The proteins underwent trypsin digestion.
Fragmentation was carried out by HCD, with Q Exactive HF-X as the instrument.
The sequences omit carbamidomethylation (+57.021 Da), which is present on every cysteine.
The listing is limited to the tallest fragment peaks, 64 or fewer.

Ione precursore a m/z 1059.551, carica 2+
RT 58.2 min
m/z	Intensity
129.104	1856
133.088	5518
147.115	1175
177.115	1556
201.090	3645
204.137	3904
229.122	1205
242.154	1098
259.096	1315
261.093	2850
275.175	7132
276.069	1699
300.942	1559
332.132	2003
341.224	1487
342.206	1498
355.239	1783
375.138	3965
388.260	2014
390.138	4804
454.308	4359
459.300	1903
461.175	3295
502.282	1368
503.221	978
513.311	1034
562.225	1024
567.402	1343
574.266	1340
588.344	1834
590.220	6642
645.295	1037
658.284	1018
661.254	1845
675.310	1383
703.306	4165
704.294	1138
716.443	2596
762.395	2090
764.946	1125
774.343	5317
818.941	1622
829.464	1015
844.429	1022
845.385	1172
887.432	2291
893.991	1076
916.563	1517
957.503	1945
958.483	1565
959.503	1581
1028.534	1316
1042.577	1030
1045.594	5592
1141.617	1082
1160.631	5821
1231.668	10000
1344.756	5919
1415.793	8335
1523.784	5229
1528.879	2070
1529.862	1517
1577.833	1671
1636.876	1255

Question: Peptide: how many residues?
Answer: The peptide has 20 residues.

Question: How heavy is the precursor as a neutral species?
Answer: The calculation (m/z − 1.00728) × 2 returns 2117.087 Da.

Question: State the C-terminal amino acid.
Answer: That is lysine (K).

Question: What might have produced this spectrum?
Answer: AEMEEIALADETVKEAIAGK (confidence 99%)

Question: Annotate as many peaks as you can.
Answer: 147.115 [y1], 204.137 [y2], 275.175 [y3], 388.260 [y4], 459.300 [y5], 588.344 [y6], 716.443 [y7], 916.563 [y9], 1045.594 [y10], 1160.631 [y11], 1231.668 [y12], 1344.756 [y13], 1415.793 [y14], 1528.879 [y15], 764.946 [y15++], 829.464 [y16++], 893.991 [y17++], 959.503 [y18++], 201.090 [b2], 332.132 [b3], 461.175 [b4], 590.220 [b5], 703.306 [b6], 774.343 [b7], 887.432 [b8], 129.104 [y1-H2O], 562.225 [a5], 675.310 [a6], 242.154 [internal IAG], 259.096 [internal EE], 261.093 [internal EM], 390.138 [internal EME], 503.221 [internal MEEI]

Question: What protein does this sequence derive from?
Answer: Leucine--tRNA ligase (leuS, A0AAW8RHJ0, Carnobacterium divergens), residues 767 to 786.